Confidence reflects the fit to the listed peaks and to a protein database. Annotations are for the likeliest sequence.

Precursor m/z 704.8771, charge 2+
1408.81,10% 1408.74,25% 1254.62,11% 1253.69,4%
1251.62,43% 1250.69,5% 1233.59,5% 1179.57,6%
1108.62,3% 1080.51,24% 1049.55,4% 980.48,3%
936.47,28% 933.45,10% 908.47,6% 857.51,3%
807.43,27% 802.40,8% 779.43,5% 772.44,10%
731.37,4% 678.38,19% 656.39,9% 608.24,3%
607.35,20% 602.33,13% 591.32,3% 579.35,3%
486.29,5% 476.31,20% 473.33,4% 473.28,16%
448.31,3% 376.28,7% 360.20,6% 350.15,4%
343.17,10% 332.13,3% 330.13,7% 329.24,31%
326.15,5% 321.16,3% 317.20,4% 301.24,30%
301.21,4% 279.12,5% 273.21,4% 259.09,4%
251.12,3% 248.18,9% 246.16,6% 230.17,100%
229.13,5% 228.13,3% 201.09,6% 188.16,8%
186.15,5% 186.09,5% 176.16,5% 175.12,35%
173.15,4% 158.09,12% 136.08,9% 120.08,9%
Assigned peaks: 175.12 y1+ +R | 246.16 y2+ +A | 360.20 y3+ +N | 473.28 y4+ +I | 602.33 y5+ +E | 731.37 y6+ +E | 802.40 y7+ +A | 933.45 y8+ +M | 1080.51 y9+ +F | 329.24 b1+ +(tmt)-V | 476.31 b2+ +F | 607.35 b3+ +M | 678.38 b4+ +A | 807.43 b5+ +E | 936.47 b6+ +E | 1049.55 b7+ +I | 158.09 y1-NH3+ | 229.13 y2-NH3+ | 343.17 y3-NH3+ | 301.24 a1+ | 448.31 a2+ | 579.35 a3+ | 779.43 a5+ | 908.47 a6+ | 1408.74 precursor+ | 186.09 int(NA) | 201.09 int(AE) | 228.13 int(IN) | 251.12 int(FM-CO) | 259.09 int(EE) | 279.12 int(FM) | 330.13 int(AEE) | 332.13 int(MAE) | 350.15 int(FMA) | 120.08 imm F | 230.17 intact tag
Top hit: (tmt)-VFMAEEINAR 99%
Mass error: +0.9 ppm | Bond coverage: 9 of 9 | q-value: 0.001 | Neutral mass: 1407.740 Da

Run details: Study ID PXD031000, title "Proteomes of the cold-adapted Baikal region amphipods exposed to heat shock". Recorded for this sample: organism: Eulimnogammarus cyaneus; material: whole body; mixed conditions: heat shock (24.6 °C, 24 h), control 6 °C before and after exposition, pooled reference. Digestion of the proteins employed trypsin. The mass spectrometer was Q Exactive. Charge deconvolution was applied to those fragments whose charge was readable.